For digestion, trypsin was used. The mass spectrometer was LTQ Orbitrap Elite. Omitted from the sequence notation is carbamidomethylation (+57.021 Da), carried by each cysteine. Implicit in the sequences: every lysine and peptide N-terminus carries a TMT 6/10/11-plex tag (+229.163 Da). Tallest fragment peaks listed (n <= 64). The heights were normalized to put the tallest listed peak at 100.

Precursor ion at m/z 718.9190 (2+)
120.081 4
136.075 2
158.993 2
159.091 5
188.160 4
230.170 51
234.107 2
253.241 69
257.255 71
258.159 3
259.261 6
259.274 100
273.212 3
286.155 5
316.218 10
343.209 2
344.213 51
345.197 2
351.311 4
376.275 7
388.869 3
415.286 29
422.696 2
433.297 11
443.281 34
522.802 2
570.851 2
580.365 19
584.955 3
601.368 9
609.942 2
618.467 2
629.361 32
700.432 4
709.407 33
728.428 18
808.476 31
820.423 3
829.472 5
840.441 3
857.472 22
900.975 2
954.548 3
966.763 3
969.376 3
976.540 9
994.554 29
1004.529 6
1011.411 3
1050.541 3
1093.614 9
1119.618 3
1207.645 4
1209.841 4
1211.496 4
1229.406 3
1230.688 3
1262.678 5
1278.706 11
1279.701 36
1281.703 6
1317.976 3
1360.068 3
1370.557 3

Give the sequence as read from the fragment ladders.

Precursor: m/z 718.9190; charge: 2+; neutral mass: 1435.823 Da.

Beginning at water plus a proton (19.018), read the y ions from the C-terminus:
y1 376.275: +357.257 = K(+229.16)
y2 433.297: +57.022 = G
y3 580.365: +147.068 = F
y4 709.407: +129.042 = E
y5 808.476: +99.069 = V
y6 994.554: +186.078 = W
y7 1093.614: +99.060 = V
From the last y ion to the whole peptide (MH+): 343.22 = N with the terminal +229.16

With a proton (1.007) as the starting point, the b ladder from the N-terminus reads:
b1 344.213: +343.206 = N with the terminal +229.16
b2 443.281: +99.068 = V
b3 629.361: +186.080 = W
b4 728.428: +99.067 = V
b5 857.472: +129.044 = E
MH+ minus water minus the last b ion: 561.35 = a gap (residues unknown)

This spectrum was matched to NVWVEFGK, which has a computed mass of 1435.823 Da.

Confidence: 99%
Interpreted peaks: {"376.275": "y1", "433.297": "y2", "580.365": "y3", "709.407": "y4", "808.476": "y5", "994.554": "y6", "1093.614": "y7", "344.213": "b1", "443.281": "b2", "629.361": "b3", "728.428": "b4", "857.472": "b5", "976.540": "y6-H2O", "840.441": "b5-NH3", "316.218": "a1", "415.286": "a2", "601.368": "a3", "700.432": "a4", "829.472": "a5", "258.159": "internal VW-CO", "286.155": "internal VW", "120.081": "imm. F", "159.091": "imm. W", "230.170": "whole tag"}